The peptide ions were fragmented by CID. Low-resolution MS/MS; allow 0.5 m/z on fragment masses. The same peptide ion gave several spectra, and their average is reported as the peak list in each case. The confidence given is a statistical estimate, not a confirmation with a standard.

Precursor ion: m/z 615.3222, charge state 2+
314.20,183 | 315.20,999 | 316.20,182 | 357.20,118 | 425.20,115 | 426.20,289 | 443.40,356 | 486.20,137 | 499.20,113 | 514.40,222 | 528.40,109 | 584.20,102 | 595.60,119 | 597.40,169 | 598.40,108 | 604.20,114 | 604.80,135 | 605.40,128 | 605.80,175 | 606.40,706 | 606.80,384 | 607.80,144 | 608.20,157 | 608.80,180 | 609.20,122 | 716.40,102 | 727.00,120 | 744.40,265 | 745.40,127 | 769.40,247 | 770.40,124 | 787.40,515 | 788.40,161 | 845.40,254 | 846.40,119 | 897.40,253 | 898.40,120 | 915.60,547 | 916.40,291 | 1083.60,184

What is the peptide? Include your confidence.
GVDLTETAQPAK
Estimated confidence: 99%

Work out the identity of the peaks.
315.20: y3, 443.40: y4, 514.40: y5, 744.40: y7, 845.40: y8, 486.20: b5, 716.40: b7, 787.40: b8, 915.60: b9, 1083.60: b11, 425.20: y4-H2O, 426.20: y4-NH3, 769.40: b8-H2O, 897.40: b9-H2O, 357.20: a4, 597.40: b6-H2O or y6-H2O, 606.40: parent-H2O++, 745.40: y7 isotope, 770.40: b8-H2O isotope, 788.40: b8 isotope, 846.40: y8 isotope, 916.40: b9 isotope

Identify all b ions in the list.
b5, b7, b8, b9 and b11.